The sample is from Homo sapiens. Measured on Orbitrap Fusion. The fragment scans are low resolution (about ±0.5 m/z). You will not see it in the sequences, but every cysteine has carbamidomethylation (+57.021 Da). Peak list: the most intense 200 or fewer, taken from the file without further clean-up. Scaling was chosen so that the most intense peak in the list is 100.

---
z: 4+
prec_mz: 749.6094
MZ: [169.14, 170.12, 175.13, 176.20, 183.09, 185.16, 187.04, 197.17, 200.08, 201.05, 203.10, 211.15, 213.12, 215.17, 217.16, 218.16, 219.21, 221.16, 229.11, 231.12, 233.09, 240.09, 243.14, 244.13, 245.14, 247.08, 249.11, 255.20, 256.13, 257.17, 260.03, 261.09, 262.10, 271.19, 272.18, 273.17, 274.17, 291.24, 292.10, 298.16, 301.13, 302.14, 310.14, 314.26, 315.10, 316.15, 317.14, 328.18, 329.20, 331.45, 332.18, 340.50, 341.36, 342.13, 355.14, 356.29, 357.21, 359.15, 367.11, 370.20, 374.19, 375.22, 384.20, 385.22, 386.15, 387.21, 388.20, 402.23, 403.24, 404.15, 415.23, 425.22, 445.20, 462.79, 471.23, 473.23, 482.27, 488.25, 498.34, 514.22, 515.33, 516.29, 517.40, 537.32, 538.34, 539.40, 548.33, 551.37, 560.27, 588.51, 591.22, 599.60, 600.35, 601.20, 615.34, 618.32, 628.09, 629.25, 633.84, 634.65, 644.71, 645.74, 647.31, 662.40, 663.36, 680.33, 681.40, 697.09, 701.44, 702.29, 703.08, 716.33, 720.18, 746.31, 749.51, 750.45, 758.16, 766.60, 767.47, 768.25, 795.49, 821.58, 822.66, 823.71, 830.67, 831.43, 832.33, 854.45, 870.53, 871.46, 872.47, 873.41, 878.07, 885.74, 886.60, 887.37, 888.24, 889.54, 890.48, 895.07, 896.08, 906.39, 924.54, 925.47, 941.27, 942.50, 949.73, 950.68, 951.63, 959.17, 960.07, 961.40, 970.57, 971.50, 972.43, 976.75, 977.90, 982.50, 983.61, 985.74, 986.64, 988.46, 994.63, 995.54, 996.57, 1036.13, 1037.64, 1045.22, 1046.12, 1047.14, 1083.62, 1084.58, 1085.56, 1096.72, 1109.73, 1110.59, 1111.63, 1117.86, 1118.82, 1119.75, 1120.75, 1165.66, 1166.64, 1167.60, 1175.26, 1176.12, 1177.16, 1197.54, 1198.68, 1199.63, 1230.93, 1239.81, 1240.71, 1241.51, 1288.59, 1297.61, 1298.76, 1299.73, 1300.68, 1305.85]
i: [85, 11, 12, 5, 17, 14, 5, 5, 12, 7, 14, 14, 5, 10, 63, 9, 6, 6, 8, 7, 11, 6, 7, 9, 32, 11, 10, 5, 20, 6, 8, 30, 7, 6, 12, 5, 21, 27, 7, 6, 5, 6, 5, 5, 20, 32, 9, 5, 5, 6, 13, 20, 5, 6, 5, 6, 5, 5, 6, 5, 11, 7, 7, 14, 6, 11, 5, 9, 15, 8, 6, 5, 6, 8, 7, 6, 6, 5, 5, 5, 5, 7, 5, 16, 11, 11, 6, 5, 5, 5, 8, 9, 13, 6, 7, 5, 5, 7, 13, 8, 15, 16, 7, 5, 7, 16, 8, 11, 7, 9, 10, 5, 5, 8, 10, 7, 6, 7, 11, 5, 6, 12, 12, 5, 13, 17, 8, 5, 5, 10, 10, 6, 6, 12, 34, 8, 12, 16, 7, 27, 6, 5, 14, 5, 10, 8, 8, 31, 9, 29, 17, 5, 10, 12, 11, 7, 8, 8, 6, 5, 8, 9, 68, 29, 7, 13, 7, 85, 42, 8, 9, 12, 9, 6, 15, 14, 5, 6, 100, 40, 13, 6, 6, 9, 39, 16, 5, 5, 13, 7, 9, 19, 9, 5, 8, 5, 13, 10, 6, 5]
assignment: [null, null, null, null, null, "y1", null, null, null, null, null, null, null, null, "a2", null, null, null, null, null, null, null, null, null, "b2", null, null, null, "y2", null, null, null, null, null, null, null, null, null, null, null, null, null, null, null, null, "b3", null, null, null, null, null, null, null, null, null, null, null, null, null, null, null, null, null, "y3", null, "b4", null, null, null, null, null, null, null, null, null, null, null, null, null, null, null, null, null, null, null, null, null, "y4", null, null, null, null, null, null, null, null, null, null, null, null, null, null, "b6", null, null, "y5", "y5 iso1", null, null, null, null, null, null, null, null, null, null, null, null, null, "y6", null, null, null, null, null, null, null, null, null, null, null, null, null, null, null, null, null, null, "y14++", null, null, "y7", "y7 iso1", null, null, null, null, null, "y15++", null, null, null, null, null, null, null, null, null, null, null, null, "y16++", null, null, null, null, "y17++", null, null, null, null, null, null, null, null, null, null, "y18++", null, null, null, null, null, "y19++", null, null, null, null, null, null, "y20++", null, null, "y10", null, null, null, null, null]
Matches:
1. LMAAMEIFTAQQQEDIK(+8)DEDER(+10)EAR(+10), 0.99
Mods: a heavy SILAC label on K17, a heavy SILAC label on R22 and a heavy SILAC label on R25 | Chemical formula: C105[13C]18H199N25[15N]10O46S2 | Monoisotopic mass: 2994.4057 Da | Share of listed intensity explained: 26% | Bond coverage: 18 of 24 | Protein's organism: Homo sapiens | Residues the ladder does not order: L1-M2, Q12-D15, I16-D18